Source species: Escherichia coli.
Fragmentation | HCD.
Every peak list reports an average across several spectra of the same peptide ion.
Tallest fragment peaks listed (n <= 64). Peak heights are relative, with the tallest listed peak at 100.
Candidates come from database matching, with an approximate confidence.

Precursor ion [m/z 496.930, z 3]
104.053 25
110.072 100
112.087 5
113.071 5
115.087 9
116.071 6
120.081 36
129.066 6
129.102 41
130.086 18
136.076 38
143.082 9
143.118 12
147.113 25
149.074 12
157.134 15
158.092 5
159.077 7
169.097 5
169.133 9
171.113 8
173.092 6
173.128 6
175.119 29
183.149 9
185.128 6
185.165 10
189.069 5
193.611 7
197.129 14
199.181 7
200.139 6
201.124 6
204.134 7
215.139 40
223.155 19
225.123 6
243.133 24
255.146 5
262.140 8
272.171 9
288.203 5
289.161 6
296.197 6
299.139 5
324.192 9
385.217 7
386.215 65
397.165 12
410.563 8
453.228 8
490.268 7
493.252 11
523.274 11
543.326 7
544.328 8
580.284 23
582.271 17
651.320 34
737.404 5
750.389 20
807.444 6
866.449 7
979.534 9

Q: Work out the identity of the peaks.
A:
- 175.12: y1
- 289.16: y3
- 386.22: y4
- 193.61: y4^2+
- 523.27: y5
- 262.14: y5^2+
- 737.40: y7
- 866.45: y8
- 979.53: y9
- 490.27: y9^2+
- 410.56: y11^3+
- 397.17: b3
- 158.09: y1-NH3
- 104.05: imm. M
- 110.07: imm. H
- 112.09: imm. R-NH3

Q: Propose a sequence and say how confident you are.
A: MQHIIETLHPGGR
Posterior probability: 99%
Alternatives: nothing close